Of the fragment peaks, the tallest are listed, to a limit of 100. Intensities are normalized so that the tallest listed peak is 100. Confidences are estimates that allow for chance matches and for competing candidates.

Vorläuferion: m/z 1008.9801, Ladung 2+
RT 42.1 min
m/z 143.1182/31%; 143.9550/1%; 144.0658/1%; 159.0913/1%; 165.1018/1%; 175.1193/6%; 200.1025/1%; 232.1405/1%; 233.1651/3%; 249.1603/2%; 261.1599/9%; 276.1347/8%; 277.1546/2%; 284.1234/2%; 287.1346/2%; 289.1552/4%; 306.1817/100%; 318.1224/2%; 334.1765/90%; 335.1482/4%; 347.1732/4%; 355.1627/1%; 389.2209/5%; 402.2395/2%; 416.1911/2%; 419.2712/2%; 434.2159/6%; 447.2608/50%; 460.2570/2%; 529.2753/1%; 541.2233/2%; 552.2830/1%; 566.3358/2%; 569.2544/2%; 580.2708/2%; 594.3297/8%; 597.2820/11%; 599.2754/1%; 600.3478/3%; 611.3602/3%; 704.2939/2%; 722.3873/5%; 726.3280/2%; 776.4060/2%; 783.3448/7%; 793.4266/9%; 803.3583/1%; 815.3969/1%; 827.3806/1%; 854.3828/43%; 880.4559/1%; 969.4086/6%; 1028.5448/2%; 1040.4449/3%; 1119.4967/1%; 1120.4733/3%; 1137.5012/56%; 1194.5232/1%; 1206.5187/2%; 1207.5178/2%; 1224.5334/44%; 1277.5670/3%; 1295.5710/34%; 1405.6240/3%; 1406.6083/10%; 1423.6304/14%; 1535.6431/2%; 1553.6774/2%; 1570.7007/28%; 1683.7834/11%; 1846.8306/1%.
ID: [Carbamidomethyl]-LYIFQASPADAGEYVC[Carbamidomethyl]R, 0.85
Chemical formula: C90H133N23O28S; Precursor error: +2.2 ppm; Intensity explained: 95%; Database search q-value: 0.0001; Observed mass: 2015.946 Da
Fragment assignments: 306.1817 a2 | 334.1765 b2 | 1137.5012 y10 | 447.2608 b3 | 1224.5334 y11 | 854.3828 y7 | 1295.5710 y12 | 143.1182 a1 | 1570.7007 y14 | 1423.6304 y13 | 1683.7834 y15 | 597.2820 y4 | 1406.6083 y13-NH3 | 261.1599 int IF | 793.4266 b6 | 276.1347 int FQ | 594.3297 b4 | 783.3448 y6 | 969.4086 y8 | 175.1193 y1 | 434.2159 y3 | 389.2209 int IFQ | 722.3873 b5 | 335.1482 y2 | 347.1732 int FQA | 233.1651 int IF-CO | 1040.4449 y9 | 1120.4733 y10-NH3 | 1277.5670 y12-H2O | 1405.6240 y13-H2O | 318.1224 y2-NH3 | 1207.5178 y11-H2O M+1 | 1206.5187 y11-H2O | 460.2570 int IFQA | 249.1603 int YI-CO | 726.3280 y5 | 1553.6774 y14-NH3 | 566.3358 a4 | 284.1234 int PAD | 776.4060 b6-NH3 | 277.1546 int YI | 541.2233 int PADAGE | 287.1346 int QAS | 569.2544 y10(2+) | 1846.8306 y16 | 200.1025 int QA | 355.1627 int PADA | 552.2830 int YIFQ | 1119.4967 y10-H2O | 880.4559 b7

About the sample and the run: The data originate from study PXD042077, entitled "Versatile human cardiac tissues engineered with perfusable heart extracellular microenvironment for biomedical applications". The sample was taken from Sus scrofa domesticus. The sample: material: decellularized heart extracellular matrix hydrogel. Cleavage enzyme: trypsin. The spectra come from Q Exactive HF, and fragmentation was by HCD.